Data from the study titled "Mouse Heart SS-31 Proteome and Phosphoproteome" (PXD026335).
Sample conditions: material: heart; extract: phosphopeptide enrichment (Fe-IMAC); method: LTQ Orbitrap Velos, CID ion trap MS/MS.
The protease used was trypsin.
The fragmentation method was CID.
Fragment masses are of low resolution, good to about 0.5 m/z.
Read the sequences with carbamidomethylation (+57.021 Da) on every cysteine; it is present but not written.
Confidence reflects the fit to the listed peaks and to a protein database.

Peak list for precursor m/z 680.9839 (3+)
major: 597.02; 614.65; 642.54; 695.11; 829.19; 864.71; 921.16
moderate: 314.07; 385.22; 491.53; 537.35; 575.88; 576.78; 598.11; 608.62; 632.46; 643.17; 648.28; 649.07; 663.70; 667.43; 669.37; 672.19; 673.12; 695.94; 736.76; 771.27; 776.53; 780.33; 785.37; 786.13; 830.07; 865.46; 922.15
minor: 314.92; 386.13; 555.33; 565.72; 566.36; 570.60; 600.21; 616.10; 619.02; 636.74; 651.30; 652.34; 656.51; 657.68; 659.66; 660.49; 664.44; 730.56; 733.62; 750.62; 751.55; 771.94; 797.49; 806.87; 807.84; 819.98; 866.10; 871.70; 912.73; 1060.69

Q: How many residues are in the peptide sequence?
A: It has 18 residues.

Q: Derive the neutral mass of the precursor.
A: M = (m/z − 1.00728) × 3 = 2039.930 Da.

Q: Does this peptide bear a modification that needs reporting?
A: Yes, namely phosphorylation on T6.

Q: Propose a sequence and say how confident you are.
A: AELAST(ph)PVPNPDHQESLR
ID confidence: 95%

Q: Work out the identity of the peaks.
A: y(5) 632.46, y(10)^2 597.02, y(12)^2 695.11, y(14)^2 829.19, y(15)^2 864.71, y(16)^2 921.16, y(16)^3 614.65, b(3) 314.07, b(4) 385.22, b(6)-H3PO4 555.33, b(7)-H3PO4 652.34, b(13)-H3PO4^2 656.51, y(8)^2 or y(13)-H3PO4^3 491.53, y(16)-H2O^3 or y(16)-NH3^3 608.62, b(4) M+1 386.13

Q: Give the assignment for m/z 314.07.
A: m/z 314.07 = b(3); the first 3 residues (AEL), charge 1+.

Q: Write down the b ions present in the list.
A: b3 and b4.

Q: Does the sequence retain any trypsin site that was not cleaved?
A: None present.

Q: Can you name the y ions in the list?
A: y5, y10, y12, y14, y15 and y16.